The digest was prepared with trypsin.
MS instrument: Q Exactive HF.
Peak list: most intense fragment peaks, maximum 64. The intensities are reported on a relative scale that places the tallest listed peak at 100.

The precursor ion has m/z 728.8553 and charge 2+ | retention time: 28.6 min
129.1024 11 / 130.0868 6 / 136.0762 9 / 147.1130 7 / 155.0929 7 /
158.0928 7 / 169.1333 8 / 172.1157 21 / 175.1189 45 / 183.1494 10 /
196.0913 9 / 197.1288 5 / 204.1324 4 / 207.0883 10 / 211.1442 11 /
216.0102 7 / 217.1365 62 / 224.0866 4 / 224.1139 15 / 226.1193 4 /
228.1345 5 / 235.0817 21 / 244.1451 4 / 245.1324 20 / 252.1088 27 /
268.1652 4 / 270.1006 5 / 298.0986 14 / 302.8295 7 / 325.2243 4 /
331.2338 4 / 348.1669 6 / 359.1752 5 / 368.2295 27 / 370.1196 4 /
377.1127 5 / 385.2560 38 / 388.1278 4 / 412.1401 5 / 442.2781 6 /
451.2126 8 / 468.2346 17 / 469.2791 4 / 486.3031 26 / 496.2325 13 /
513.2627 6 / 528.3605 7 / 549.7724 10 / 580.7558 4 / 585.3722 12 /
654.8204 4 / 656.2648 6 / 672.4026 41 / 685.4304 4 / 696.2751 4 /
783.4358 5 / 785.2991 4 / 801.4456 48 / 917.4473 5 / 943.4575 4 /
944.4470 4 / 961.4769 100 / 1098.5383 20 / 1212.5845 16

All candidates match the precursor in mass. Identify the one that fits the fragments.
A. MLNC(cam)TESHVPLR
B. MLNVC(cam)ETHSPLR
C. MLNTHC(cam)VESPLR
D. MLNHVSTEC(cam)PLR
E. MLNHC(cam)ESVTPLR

Option E. Compare the matched b and y ions: 7 for A, 7 for B, 7 for C, 9 for D and 14 for E.

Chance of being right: 99%
What each peak is: y1-17 158.0928, y1 175.1189, int(PL-28) 183.1494, int(PL) 211.1442, a2 217.1365, int(NH-28) 224.1139, int(LN) 228.1345, b2 245.1324, int(NH) 252.1088, int(HC(cam)-28) 270.1006, int(HC(cam)) 298.0986, b3 359.1752, y3-17 368.2295, int(C(cam)ES) 377.1127, y3 385.2560, int(NHC(cam)) 412.1401, y4-17 469.2791, y4 486.3031, b4 496.2325, y9(2+) 549.7724, y5 585.3722, y11-17(2+) 654.8204, b5 656.2648, y6 672.4026, y7-18 783.4358, y7 801.4456, y8-17 944.4470, y8 961.4769, y9 1098.5383, y10 1212.5845